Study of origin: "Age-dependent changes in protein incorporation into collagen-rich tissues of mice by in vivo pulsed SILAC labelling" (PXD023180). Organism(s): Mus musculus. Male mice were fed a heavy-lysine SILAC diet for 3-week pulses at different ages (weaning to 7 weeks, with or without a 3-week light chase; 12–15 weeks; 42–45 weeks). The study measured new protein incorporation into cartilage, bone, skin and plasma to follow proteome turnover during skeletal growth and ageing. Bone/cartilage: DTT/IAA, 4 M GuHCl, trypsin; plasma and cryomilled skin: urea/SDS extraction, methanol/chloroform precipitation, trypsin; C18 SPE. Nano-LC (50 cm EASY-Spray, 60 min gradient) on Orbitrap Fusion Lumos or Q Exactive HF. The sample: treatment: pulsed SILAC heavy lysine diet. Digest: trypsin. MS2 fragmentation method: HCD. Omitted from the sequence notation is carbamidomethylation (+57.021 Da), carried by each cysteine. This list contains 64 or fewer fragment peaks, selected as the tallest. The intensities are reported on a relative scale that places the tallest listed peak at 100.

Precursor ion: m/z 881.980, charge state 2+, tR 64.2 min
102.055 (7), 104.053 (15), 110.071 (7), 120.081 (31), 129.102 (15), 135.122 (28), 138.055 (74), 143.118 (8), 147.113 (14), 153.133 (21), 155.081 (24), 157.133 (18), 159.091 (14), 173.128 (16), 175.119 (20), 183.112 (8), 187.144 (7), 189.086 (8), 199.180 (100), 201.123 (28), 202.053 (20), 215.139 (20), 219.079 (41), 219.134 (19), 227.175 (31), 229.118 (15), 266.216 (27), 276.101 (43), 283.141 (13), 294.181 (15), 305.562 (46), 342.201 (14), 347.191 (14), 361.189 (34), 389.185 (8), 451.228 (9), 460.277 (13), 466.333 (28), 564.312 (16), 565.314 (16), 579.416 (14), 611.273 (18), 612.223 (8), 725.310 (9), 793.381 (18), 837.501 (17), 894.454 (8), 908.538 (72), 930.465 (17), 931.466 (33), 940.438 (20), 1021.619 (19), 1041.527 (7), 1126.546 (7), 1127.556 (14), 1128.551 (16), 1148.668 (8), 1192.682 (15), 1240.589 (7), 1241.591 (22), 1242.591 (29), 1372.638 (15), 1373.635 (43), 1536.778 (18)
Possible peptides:
#1 LLDDNGNIAEELSILK[+6.0201]: 0.99
Modified residues: a heavy SILAC label on K16
Calculated monoisotopic mass: 1761.9456 Da
Intensity explained: 32%
Cleavages seen: 10 of 15
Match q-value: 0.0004
Protein's organism: Mus musculus
Neutral mass: 1761.945 Da
Order not fixed by the main ion series: D4-N5, G6-N7, S13-I14
Peak assignments:
102.055,imm E
135.122,y1-H2O
153.133,y1
199.180,a2
227.175,b2
266.216,y2
342.201,b3
466.333,y4
579.416,y5
611.273,b6-NH3
725.310,b7-NH3
837.501,y7
908.538,y8
1021.619,y9
1192.682,y11
1536.778,y14